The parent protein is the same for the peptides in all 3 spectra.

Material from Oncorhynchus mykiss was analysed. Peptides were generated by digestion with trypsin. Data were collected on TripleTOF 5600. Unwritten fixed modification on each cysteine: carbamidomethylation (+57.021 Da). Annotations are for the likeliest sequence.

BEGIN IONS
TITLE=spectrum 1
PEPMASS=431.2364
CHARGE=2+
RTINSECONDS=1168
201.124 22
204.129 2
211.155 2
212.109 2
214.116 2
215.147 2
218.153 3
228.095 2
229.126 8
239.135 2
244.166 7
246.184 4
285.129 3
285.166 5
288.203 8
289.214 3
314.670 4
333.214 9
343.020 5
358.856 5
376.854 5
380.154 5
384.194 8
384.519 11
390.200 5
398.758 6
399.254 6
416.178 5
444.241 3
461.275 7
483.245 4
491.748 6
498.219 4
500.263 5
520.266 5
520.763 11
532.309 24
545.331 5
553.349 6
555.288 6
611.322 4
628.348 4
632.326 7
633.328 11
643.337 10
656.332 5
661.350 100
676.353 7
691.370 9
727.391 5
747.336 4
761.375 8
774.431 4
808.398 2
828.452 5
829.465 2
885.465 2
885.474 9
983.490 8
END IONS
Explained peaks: y2 +VK (246.184) | y3 +S (333.214) | y4 +Q (461.275) | y5 +A (532.309) | y6 +E (661.350) | y7 +L (774.431) | b2 +SL (201.124) | y4-NH3 (444.241) | y6-H2O (643.337) | int(EAQS) (416.178)
Peptide call: SLEAQSVK, firm

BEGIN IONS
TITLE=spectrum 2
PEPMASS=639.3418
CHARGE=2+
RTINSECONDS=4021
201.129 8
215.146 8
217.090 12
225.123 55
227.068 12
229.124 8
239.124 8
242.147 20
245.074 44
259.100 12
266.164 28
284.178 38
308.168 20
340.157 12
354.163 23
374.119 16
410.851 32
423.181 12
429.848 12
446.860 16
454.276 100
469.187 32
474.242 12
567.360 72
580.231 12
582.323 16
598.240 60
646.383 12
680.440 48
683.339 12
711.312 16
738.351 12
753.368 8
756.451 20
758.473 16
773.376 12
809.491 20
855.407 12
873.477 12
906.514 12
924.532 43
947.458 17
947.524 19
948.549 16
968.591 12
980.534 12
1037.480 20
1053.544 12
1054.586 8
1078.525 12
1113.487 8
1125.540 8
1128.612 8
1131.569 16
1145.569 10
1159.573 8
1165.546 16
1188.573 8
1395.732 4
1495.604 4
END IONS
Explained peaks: y4 (454.276) | y5 +L (567.360) | y6 +L (680.440) | y7 +E (809.491) | y8 +D (924.532) | y9 +E (1053.544) | b2 +[-17.0265]-QL (225.123) | b3 +E (354.163) | b4 +D (469.187) | b5 +E (598.240) | b6 +L (711.312) | b10 (1131.569) | y8-H2O (906.514) | b5-H2O (580.231) | int(ED-H2O) (227.068) | int(ED) (245.074) | int(EDE) (374.119)
Peptide call: [-17.0265]-QLEDELLGLHK, firm

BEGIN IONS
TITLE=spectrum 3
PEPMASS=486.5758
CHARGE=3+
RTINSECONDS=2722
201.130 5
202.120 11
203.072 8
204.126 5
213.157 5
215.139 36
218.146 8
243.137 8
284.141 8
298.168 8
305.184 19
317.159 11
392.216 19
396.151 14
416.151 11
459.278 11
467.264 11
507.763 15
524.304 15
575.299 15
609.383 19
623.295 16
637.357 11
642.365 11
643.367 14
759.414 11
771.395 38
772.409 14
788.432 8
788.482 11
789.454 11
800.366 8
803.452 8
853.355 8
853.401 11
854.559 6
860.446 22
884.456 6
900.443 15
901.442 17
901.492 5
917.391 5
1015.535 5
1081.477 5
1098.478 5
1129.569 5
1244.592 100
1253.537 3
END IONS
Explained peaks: y2 +AK (218.146) | y3 +S (305.184) | y4 +S (392.216) | y6 +HL (642.365) | y7 +E (771.395) | y8 +E (900.443) | b2 +TI (215.139) | int(EEH) (396.151) | y8 M+1 (901.442)
Peptide call: TIDDLEEHLSSAK, firm

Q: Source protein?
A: Tropomyosin 4 (LOC110530806, A0A8C7LWH6).

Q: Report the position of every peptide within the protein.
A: QLEDELLGLHK (61-71), SLEAQSVK (229-236), TIDDLEEHLSSAK (275-287).

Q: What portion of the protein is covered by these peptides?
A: Of the 307 residues in the protein, the peptides cover 32, or 10%.